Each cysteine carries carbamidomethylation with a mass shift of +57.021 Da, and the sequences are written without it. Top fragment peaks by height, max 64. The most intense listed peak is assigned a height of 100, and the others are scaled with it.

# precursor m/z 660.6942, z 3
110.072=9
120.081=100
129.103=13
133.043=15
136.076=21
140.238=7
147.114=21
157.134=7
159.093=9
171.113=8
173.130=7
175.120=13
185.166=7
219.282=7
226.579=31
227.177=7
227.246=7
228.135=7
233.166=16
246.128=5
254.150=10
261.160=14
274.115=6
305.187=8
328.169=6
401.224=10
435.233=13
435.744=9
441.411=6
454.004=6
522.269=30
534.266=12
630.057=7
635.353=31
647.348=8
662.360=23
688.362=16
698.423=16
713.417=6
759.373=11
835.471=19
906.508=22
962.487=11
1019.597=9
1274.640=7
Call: LFADAGIICIASLISPYR
Posterior probability: 0.95
Molecular formula: C91H146N22O25S; Calculated monoisotopic mass: 1979.0550 Da; Error: +2.9 ppm; Intensity explained: 53%; Precursor neutral mass: 1979.061 Da; Order not fixed by the main ion series: L1-F2, A3-I7, I8-C9, S12-L13, P16-Y17
Assigned peaks: 120.081 = immonium F, 133.043 = immonium C(cam), 136.076 = immonium Y, 171.113 = int. GI, 175.120 = y1, 227.177 = int. II, 233.166 = a2, 261.160 = b2, 435.233 = y3, 522.269 = y4, 635.353 = y5, 688.362 = b7, 835.471 = y7, 906.508 = y8, 1019.597 = y9

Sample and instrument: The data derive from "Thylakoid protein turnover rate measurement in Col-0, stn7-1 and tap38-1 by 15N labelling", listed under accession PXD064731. Source organism: Arabidopsis thaliana. Recorded for this sample: strain: Col-0; genotype: wild type; treatment: 15N metabolic labelling. Protease: trypsin. Fragmentation by HCD; spectra measured on Orbitrap Exploris 240.